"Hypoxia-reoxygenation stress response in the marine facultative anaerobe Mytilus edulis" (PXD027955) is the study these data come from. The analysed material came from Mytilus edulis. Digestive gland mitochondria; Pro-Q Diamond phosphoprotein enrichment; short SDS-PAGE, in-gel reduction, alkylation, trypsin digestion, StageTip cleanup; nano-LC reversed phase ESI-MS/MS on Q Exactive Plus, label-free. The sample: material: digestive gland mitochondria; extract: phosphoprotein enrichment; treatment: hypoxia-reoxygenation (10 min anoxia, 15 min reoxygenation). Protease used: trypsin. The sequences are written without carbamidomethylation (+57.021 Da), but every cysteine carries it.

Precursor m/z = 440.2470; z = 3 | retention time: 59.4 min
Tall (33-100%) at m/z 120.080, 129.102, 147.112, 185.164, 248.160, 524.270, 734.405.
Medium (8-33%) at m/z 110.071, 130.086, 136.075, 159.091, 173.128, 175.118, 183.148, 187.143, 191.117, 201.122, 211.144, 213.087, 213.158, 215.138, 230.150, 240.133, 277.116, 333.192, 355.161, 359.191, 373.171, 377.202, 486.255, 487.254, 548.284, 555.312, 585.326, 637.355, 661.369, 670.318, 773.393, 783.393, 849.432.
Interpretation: VIEKDPLFETK [0.99]
Elemental formula: C61H99N13O19 | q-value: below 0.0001 | Source protein: PARP (MEDL_31155, A0A8S3S6V7) | Residues: 297-307 | Organism: Mytilus edulis | Precursor neutral mass: 1317.719 Da
Peaks accounted for:
129.102: y1-H2O
120.080: F immonium
734.405: y6
185.164: a2
524.270: y4
248.160: y2
147.112: y1
183.148: internal-PL-CO
130.086: y1-NH3
849.432: y7
359.191: y3-H2O
355.161: internal-EKD-H2O
373.171: internal-EKD
213.087: internal-DP
211.144: internal-PL
585.326: b5
487.254: internal-PLFE
637.355: y5
277.116: internal-FE
377.202: y3
213.158: b2
486.255: internal-IEKD
230.150: y2-H2O